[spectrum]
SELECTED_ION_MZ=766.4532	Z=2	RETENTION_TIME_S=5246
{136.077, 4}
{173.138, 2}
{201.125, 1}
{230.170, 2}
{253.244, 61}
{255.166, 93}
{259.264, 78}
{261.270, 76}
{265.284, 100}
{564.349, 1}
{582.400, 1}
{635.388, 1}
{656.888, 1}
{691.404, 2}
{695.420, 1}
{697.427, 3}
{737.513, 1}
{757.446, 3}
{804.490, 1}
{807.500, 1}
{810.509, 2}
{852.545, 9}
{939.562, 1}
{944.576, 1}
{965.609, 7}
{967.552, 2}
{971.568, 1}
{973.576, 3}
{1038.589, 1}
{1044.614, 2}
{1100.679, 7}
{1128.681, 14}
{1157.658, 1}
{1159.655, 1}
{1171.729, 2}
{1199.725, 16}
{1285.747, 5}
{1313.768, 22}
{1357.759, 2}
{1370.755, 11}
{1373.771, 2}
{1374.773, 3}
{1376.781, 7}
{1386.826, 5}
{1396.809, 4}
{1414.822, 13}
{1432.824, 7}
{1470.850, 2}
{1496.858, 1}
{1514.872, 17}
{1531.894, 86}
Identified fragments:
136.08 imm(Y)
201.13 y(2)-H2O
737.51 b(1)
757.45 parent-H2O++
852.55 b(2)
965.61 b(3)
1128.68 b(4)
1171.73 a(5)
1199.73 b(5)
1313.77 b(6)
1386.83 a(7)
1396.81 b(7)-H2O
1414.82 b(7)
1531.89 parent
Peptide call: [TMTpro]-K[TMTpro]DLYANTV
Reliability: 0.85
Alternatives: another sequence or form [0.15]
Formula: C57[13C]14H116N12[15N]4O20 | Precursor error: +1.0 ppm | Share of listed intensity explained: 27% | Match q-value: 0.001 | Precursor neutral mass: 1530.892 Da

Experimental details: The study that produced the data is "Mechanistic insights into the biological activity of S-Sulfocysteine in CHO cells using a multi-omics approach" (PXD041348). The sample originates from Cricetulus griseus. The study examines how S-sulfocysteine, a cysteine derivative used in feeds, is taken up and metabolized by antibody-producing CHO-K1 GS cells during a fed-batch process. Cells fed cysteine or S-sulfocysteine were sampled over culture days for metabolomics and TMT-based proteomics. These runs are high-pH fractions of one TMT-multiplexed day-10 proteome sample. Recorded for this sample: run type: fraction series; strain: CHO-K1 GS; material: cells; extract: tryptic peptides, high pH reversed-phase fraction; fraction: fraction 3. The digestion used trypsin. Spectra were acquired on timsTOF Pro.